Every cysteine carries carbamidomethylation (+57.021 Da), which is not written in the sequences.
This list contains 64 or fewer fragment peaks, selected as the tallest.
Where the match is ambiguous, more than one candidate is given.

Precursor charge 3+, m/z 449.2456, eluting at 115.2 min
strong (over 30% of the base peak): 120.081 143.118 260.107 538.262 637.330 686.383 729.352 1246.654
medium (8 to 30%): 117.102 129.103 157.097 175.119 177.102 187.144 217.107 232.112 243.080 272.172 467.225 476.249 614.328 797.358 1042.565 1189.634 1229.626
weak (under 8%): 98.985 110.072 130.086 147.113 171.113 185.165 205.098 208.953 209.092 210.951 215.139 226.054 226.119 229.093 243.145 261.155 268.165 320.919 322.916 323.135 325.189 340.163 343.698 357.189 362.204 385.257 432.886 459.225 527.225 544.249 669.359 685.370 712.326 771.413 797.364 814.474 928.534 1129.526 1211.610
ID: VGFNNKPINTNK (almost certain)
Mods: none; Calculated mass: 1344.7150 Da; Error: -0.0 ppm; Bond coverage: 9 of 11; Precursor neutral mass: 1344.715 Da
Ion assignments: y11 1246.654 | y6 686.383 | Imm-F 120.081 | a2 129.103 | y9 1042.565 | y10 1189.634 | y11-NH3 1229.626 | b2 157.097 | y4 476.249 | y1 147.113 | y2 261.155 | y7 814.474 | y3 362.204 | y1-NH3 130.086 | y2-H2O 243.145 | y6++ 343.698 | PIN internal 325.189 | y6-NH3 669.359 | NNK internal 357.189 | y4-NH3 459.225
Likely also present: VCVAYER (2+, m/z 448.72): y1 175.119 | b2 260.107 | y3 467.225 | y4 538.262 | y5 637.330 | y6 797.364

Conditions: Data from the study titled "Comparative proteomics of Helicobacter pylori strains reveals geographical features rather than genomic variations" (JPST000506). Sample conditions: organism: Helicobacter pylori. The protease used was trypsin.